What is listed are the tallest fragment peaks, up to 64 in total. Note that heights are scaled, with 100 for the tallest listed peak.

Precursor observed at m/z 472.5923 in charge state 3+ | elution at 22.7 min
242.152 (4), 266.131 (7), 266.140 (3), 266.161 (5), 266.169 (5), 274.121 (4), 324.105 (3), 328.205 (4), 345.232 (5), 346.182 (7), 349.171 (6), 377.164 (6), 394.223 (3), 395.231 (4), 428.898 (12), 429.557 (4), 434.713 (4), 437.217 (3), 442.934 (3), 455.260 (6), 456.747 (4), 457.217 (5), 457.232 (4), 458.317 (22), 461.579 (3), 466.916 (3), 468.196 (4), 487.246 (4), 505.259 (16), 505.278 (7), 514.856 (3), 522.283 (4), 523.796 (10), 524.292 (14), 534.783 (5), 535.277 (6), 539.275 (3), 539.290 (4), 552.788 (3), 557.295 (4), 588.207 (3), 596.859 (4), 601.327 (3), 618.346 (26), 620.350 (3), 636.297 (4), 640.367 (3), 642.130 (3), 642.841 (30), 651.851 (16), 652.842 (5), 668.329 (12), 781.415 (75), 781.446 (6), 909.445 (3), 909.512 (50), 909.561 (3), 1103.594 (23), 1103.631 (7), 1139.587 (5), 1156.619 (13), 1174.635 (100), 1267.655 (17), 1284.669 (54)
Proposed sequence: LQAGHKYC[Carbamidomethyl]LLGR (99%)
Mods: carbamidomethylation on C8 | Elemental formula: C62H102N20O16S | Monoisotopic mass: 1414.7503 Da | Mass error: +3.3 ppm
Fragment annotation:
242.152 4 b2
266.131 7 AGH internal
266.140 3 unassigned
266.161 5 unassigned
266.169 5 unassigned
274.121 4 unassigned
324.105 3 YC[Carbamidomethyl] internal
328.205 4 y3-NH3
345.232 5 y3
346.182 7 unassigned
349.171 6 unassigned
377.164 6 unassigned
394.223 3 AGHK internal
395.231 4 unassigned
428.898 12 unassigned
429.557 4 unassigned
434.713 4 unassigned
437.217 3 unassigned
442.934 3 unassigned
455.260 6 y7²⁺
456.747 4 unassigned
457.217 5 unassigned
457.232 4 unassigned
458.317 22 y4
461.579 3 unassigned
466.916 3 unassigned
468.196 4 unassigned
487.246 4 unassigned
505.259 16 unassigned
505.278 7 unassigned
514.856 3 unassigned
522.283 4 unassigned
523.796 10 y8²⁺
524.292 14 unassigned
534.783 5 unassigned
535.277 6 unassigned
539.275 3 unassigned
539.290 4 unassigned
552.788 3 unassigned
557.295 4 unassigned
588.207 3 unassigned
596.859 4 unassigned
601.327 3 y5-NH3
618.346 26 y5
620.350 3 unassigned
636.297 4 unassigned
640.367 3 unassigned
642.130 3 unassigned
642.841 30 unassigned
651.851 16 y11²⁺
652.842 5 unassigned
668.329 12 unassigned
781.415 75 y6
781.446 6 unassigned
909.445 3 unassigned
909.512 50 y7
909.561 3 unassigned
1103.594 23 y9
1103.631 7 unassigned
1139.587 5 unassigned
1156.619 13 unassigned
1174.635 100 y10
1267.655 17 unassigned
1284.669 54 unassigned

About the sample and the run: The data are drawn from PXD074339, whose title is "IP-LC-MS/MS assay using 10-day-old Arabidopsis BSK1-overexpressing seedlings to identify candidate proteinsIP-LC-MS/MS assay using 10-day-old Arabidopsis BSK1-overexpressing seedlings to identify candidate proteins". Sample: Arabidopsis thaliana. For digestion, trypsin was used. Fragmentation by CID; spectra measured on timsTOF Pro.